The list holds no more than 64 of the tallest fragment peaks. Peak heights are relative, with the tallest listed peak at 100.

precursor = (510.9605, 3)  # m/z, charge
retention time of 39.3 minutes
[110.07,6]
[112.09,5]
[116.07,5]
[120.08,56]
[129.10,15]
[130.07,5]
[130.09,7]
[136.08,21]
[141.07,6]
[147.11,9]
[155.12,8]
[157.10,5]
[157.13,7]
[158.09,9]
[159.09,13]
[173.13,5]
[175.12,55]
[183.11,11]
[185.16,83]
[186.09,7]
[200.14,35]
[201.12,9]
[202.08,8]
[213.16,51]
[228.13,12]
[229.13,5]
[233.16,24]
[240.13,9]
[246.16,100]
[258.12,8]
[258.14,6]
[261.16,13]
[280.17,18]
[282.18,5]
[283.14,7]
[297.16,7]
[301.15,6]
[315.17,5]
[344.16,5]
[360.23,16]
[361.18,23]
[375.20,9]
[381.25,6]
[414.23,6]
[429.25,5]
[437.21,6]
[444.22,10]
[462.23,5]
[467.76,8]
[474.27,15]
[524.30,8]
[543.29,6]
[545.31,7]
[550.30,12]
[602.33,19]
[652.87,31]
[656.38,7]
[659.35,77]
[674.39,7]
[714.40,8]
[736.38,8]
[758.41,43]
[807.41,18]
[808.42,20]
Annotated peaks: y1 = 175.12; y2 = 246.16; y3 = 361.18; y4 = 474.27; y5 = 545.31; y6 = 602.33; y7 = 659.35; y8 = 758.41; y9²⁺ = 429.25; b2 = 213.16; b3 = 360.23; b6 = 674.39; y1-NH3 = 158.09; y2-NH3 = 229.13; y3-NH3 = 344.16; b6-H2O = 656.38; a2 = 185.16; int VG-CO = 129.10; int VG = 157.10; int GGA = 186.09; int LN-CO = 200.14; int NS = 202.08; int LN = 228.13; int FL-CO = 233.16; int FL = 261.16; int NSV-H2O = 283.14; int LNS-H2O = 297.16; int NSV = 301.15; int LNS = 315.17; int FLN = 375.20; int LNSV = 414.23; int FLNS = 462.23; immonium R-NH3 = 112.09; immonium F = 120.08
Peptide matches:
  LVFLNSVVGGAIDAR, probability 0.99
Theoretical neutral mass: 1529.8566 Da | Bond coverage: 11 of 14 | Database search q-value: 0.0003 | Order not fixed by the main ion series: L1-V2, L4-S6

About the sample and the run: Protein digestion was performed with trypsin. Spectra were recorded on Q Exactive using HCD fragmentation.